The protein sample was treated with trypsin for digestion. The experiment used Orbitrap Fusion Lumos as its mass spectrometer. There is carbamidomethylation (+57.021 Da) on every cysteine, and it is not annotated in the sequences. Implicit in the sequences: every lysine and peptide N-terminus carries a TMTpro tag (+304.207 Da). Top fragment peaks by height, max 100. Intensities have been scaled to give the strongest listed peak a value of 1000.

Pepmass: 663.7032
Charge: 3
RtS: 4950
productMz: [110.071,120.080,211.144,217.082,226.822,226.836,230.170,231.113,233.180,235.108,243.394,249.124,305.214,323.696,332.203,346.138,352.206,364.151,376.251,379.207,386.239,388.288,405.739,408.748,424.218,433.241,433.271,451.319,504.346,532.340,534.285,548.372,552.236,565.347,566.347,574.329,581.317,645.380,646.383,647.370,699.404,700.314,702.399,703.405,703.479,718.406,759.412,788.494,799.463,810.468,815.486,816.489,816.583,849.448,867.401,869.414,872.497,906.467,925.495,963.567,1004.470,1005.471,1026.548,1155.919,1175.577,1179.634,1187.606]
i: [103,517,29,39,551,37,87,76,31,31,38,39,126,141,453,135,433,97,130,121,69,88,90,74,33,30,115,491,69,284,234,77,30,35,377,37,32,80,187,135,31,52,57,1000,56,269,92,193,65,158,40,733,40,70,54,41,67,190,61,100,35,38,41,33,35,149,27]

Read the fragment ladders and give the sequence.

The neutral mass is 1988.088 Da for the 3+ precursor at m/z 663.7032.

y series, read from the C-terminus, starting from water plus a proton (19.018):
y1 451.319: +432.301 = K(+304.21)
y2 566.347: +115.028 = D
y4 810.468: +244.121 = a gap, perhaps F + P, or L/I + M
y5 925.495: +115.027 = D
y6 1026.548: +101.053 = T
The last y ion falls 962.55 short of MH+, which corresponds to a stretch of undetermined residues

b series read N-terminus first; origin at a proton (1.007):
b1 376.251: +375.244 = A with the terminal +304.21
b2 433.271: +57.020 = G
b3 532.340: +99.069 = V
b4 646.383: +114.043 = N
b5 703.405: +57.022 = G
b6 816.489: +113.084 = L/I
b? 1179.634: +363.145 = a stretch of undetermined residues

Across the two ladders, b 816.489 to the complement of y 1026.548: 147.07 = F

What the steps support is AGVNGLFTD[gap 244.121]DK; they leave the rest open. Mass does not tell L from I, so L stands for either.

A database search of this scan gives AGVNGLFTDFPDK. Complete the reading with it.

244.121: FP, 244.121 by calculation
Calculated mass 1988.086 Da; observed 1988.088 Da.

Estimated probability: 0.99
Identified fragments:
703.41  b5
816.49  b6
120.08  immonium F
451.32  y1
332.20  y3^2
566.35  y2
532.34  b3
788.49  a6
646.38  b4
810.47  y4
1179.63  b9
346.14  int FTD-H2O
376.25  b1
305.21  tag ion
433.27  b2
364.15  int FTD
405.74  y4^2
231.11  int FT-H2O
504.35  a3
799.46  b6-NH3
925.50  y5
1026.55  y6
249.12  int FT
217.08  int TD